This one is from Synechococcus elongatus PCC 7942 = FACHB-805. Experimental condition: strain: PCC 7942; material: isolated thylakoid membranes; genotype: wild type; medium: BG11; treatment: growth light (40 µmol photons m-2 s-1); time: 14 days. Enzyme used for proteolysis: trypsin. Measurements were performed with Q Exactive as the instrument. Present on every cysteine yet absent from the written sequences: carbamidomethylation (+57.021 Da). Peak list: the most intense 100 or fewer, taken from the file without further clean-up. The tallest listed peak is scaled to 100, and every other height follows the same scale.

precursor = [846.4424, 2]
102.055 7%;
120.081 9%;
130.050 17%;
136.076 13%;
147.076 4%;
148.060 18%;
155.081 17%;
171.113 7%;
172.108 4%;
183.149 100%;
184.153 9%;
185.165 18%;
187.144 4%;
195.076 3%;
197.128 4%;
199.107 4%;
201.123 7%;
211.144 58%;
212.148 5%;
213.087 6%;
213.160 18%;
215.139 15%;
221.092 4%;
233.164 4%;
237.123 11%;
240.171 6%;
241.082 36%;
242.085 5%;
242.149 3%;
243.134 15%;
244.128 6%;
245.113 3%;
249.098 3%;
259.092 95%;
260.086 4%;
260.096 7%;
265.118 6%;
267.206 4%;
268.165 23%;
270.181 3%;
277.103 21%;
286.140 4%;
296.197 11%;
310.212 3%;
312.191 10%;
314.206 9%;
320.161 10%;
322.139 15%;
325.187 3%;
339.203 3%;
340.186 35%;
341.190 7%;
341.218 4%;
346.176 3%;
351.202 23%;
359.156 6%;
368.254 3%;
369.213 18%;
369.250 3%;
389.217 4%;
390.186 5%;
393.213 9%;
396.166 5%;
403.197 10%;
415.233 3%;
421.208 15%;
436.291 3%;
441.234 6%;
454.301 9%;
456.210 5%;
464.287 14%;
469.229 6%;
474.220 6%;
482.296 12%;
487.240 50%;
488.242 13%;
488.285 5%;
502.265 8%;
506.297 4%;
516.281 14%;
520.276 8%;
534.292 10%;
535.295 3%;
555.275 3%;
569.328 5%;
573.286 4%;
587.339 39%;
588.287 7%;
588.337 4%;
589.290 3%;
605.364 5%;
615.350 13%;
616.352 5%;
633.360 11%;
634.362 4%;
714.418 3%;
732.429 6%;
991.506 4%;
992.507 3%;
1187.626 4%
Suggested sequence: LVTYGVVSGDITPIEE (0.99)
Modifications: none
Calculated monoisotopic mass: 1690.8665 Da
Explained intensity: 47%
Bond coverage: 11 of 15
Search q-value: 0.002
Measured neutral mass: 1690.870 Da
Peptide ends: one end was not made by the enzyme
Labelled peaks: 102.055 [immonium E], 130.050 [y1-H2O], 136.076 [immonium Y], 148.060 [y1], 185.165 [a2], 213.160 [b2], 244.128 [internal VSG], 259.092 [y2-H2O], 260.086 [internal SGD], 260.096 [y2-H2O iso1], 277.103 [y2], 286.140 [internal GDI], 296.197 [b3-H2O], 312.191 [internal ITP], 314.206 [b3], 320.161 [internal YGV], 322.139 [internal TYG], 340.186 [internal PIE], 341.190 [internal PIE iso1], 359.156 [internal VSGD], 390.186 [y3], 421.208 [internal VTYG], 441.234 [internal TPIE], 469.229 [y4-H2O], 487.240 [y4], 488.242 [y4 iso1], 506.297 [a5], 516.281 [b5-H2O], 534.292 [b5], 535.295 [b5 iso1], 588.287 [y5], 589.290 [y5 iso1], 605.364 [a6], 615.350 [b6-H2O], 616.352 [b6-H2O iso1], 633.360 [b6], 634.362 [b6 iso1], 714.418 [b7-H2O], 732.429 [b7], 991.506 [b10], 992.507 [b10 iso1], 1187.626 [b12-H2O]